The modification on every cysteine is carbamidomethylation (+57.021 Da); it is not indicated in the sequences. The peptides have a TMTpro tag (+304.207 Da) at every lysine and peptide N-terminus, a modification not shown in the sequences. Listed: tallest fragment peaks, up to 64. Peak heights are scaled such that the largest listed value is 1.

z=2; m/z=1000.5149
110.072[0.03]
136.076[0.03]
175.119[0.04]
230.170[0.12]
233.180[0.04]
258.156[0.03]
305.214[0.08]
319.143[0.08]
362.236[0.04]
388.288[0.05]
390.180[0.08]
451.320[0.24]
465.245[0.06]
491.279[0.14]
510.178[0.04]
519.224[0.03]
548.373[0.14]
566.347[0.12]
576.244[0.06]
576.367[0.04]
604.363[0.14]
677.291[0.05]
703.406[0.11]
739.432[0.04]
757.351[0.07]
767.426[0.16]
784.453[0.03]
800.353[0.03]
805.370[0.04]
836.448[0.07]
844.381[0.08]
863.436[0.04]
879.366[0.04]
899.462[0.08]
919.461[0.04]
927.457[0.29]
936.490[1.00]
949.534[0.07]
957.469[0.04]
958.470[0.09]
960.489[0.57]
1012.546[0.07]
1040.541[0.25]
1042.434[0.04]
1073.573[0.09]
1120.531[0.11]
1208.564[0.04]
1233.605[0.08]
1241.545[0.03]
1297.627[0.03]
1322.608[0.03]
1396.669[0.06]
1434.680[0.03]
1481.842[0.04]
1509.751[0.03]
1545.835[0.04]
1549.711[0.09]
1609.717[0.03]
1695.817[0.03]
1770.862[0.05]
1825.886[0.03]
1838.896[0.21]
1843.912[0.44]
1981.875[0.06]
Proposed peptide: GELYCLPCHDK
Estimated confidence: 99%
Elemental formula: C75[13C]14H140N18[15N]4O25S2
Theoretical neutral mass: 1999.0152 Da
Precursor error: -0.0 ppm
Explained intensity: 45%
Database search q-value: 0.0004
Order taken from the database: none
Interpreted peaks: 110.072 -> Imm-H, 136.076 -> Imm-Y, 305.214 -> intact tag, 362.236 -> b1, 451.320 -> y1, 491.279 -> b2, 510.178 -> internal PCHD, 566.347 -> y2, 576.367 -> a3, 604.363 -> b3, 703.406 -> y3, 739.432 -> a4, 767.426 -> b4, 863.436 -> y4, 899.462 -> a5, 927.457 -> b5, 960.489 -> y5, 1012.546 -> a6, 1040.541 -> b6, 1073.573 -> y6, 1233.605 -> y7, 1297.627 -> b8, 1396.669 -> y8, 1434.680 -> b9, 1509.751 -> y9, 1549.711 -> b10

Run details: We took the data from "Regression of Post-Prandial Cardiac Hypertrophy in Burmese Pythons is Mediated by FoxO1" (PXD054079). This sample is of Python bivittatus origin. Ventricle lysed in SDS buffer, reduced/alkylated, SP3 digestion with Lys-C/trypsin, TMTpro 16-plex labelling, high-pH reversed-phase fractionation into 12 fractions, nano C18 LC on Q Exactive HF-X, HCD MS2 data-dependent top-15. Sample conditions: material: heart ventricle tissue; mixed: pooled feeding timepoints (TMT multiplex). Proteolytic enzyme: trypsin. Spectra were acquired on Q Exactive HF-X. The software merged each recognised isotope cluster into one peak at charge 1.